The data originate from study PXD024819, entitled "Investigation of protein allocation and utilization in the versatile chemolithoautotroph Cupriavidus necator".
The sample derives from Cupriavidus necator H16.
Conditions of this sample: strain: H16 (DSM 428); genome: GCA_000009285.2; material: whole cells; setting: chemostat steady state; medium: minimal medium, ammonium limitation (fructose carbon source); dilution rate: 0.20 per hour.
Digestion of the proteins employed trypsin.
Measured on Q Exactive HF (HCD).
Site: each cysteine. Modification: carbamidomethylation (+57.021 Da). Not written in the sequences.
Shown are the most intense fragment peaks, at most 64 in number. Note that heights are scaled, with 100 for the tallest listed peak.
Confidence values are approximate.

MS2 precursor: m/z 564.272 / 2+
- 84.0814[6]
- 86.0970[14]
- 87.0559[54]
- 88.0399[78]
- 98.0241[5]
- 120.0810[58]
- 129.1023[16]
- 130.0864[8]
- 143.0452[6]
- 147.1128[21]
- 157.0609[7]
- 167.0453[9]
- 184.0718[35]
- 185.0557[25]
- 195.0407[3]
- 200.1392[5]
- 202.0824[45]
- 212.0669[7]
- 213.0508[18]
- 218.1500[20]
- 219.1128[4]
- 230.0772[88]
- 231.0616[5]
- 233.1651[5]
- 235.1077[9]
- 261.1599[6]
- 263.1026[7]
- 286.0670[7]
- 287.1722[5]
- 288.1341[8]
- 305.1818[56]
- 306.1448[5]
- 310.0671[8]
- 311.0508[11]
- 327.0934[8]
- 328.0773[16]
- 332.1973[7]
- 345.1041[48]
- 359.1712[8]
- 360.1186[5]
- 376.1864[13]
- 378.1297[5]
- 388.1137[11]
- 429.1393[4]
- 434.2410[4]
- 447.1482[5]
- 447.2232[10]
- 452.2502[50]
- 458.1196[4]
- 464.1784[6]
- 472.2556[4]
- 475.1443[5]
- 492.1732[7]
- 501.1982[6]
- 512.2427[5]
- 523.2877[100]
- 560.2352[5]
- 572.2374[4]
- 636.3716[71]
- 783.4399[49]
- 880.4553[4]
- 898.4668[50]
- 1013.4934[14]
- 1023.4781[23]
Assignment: NDDFLAFSAK
Probability correct: 99%
Not ruled out: none found
Elemental formula: C51H74N12O17 | Monoisotopic mass: 1126.5295 Da | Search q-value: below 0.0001 | Source protein: Elongation factor Ts (tsf, Q0KA17) | Precursor neutral mass: 1126.529 Da | Residues the ladder does not order: none
Peak identities: y1 = 147.1128, y2 = 218.1500, y3 = 305.1818, y4 = 452.2502, y5 = 523.2877, y6 = 636.3716, y7 = 783.4399, y8 = 898.4668, y9 = 1013.4934, b2 = 230.0772, b3 = 345.1041, b4 = 492.1732, y1-H2O = 129.1023, y1-NH3 = 130.0864, y2-H2O = 200.1392, y3-H2O = 287.1722, y4-H2O = 434.2410, y8-H2O = 880.4553, b2-H2O = 212.0669, b2-NH3 = 213.0508, b3-H2O = 327.0934, b3-NH3 = 328.0773, b4-NH3 = 475.1443, a1 = 87.0559, a2 = 202.0824, a4 = 464.1784, AF internal = 219.1128, DD internal = 231.0616, FL-CO internal = 233.1651, FS internal = 235.1077, FL internal = 261.1599, DF internal = 263.1026, AFS-H2O internal = 288.1341, AFS internal = 306.1448, FLA internal = 332.1973, DFL internal = 376.1864, DDF internal = 378.1297, DFLA internal = 447.2232, K-NH3 immonium = 84.0814, L/I immonium = 86.0970, D immonium = 88.0399, F immonium = 120.0810